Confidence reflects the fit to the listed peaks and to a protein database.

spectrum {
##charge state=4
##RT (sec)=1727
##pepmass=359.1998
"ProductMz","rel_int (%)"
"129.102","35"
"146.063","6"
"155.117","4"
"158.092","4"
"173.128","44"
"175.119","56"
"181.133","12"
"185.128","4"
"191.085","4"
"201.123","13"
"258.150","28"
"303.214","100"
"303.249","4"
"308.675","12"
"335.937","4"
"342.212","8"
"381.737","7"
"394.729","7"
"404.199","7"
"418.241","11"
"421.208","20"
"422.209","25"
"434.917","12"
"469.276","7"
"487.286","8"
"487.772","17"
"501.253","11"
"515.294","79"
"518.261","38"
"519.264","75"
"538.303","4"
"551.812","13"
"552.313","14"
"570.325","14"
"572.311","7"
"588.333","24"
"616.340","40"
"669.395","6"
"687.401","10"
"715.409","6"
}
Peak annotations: y1-17 at 158.092, internal-SL-28 at 173.128, y1 at 175.119, a2 at 191.085, internal-SL at 201.123, y4^2 at 258.150, y2 at 303.214, y5^2 at 308.675, y3 at 418.241, y12^3 at 434.917, y9^2 at 487.772, y4 at 515.294, y10^2 at 551.812, y10^2 M+1 at 552.313, y5 at 616.340, y6 at 715.409
Match: MSLKGTTVTPDKR
Assignment confidence: 99%
PTMs: none
Calculated mass: 1432.7708 Da
Precursor mass error: -0.5 ppm
Protein match: Proteasomal ubiquitin receptor ADRM1 (ADRM1, Q16186)
Location: 31-43
Species: Homo sapiens

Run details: The sample derives from Homo sapiens. Enzyme: trypsin. The method of fragmentation was HCD.